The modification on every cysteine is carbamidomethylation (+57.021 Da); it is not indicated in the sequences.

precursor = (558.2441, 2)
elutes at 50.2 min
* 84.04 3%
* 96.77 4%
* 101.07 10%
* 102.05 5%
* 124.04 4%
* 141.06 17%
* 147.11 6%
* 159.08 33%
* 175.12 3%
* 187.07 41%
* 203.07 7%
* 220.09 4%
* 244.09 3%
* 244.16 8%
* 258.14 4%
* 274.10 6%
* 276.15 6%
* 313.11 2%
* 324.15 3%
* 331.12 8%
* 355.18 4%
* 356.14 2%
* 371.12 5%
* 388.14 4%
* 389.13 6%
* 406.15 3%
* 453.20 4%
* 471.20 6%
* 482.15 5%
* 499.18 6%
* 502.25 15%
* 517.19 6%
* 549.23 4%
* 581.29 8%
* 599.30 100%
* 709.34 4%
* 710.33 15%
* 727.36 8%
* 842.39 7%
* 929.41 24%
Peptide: GESDQPPEEK (secure)
Molecular formula: C45H70N12O21
Intensity explained: 86%
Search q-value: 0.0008
Order not fixed by the main ion series: G1-E2, P7-E8
Annotated peaks:
* 84.04 3% imm(E-H2O)
* 96.77 4% ?
* 101.07 10% imm(Q)
* 102.05 5% imm(E)
* 124.04 4% ?
* 141.06 17% ?
* 147.11 6% y1
* 159.08 33% a2
* 175.12 3% ?
* 187.07 41% b2
* 203.07 7% internal SD
* 220.09 4% ?
* 244.09 3% internal DQ
* 244.16 8% ?
* 258.14 4% y2-H2O
* 274.10 6% b3
* 276.15 6% y2
* 313.11 2% internal SDQ-H2O
* 324.15 3% internal PPE
* 331.12 8% internal SDQ
* 355.18 4% y6-H2O 2+
* 356.14 2% internal PEE
* 371.12 5% b4-H2O
* 388.14 4% ?
* 389.13 6% b4
* 406.15 3% ?
* 453.20 4% internal PPEE
* 471.20 6% ?
* 482.15 5% ?
* 499.18 6% b5-H2O
* 502.25 15% y4
* 517.19 6% b5
* 549.23 4% prec-H2O 2+
* 581.29 8% y5-H2O
* 599.30 100% y5
* 709.34 4% y6-H2O
* 710.33 15% y6-NH3
* 727.36 8% y6
* 842.39 7% y7
* 929.41 24% y8

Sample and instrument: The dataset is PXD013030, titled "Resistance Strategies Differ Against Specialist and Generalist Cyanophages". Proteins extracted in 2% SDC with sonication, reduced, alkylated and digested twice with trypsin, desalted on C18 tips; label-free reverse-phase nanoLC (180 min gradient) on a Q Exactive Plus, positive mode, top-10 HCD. The sample: organism: Synechococcus; treatment: cyanophage infection. Protease used: trypsin. Fragmentation was done with HCD.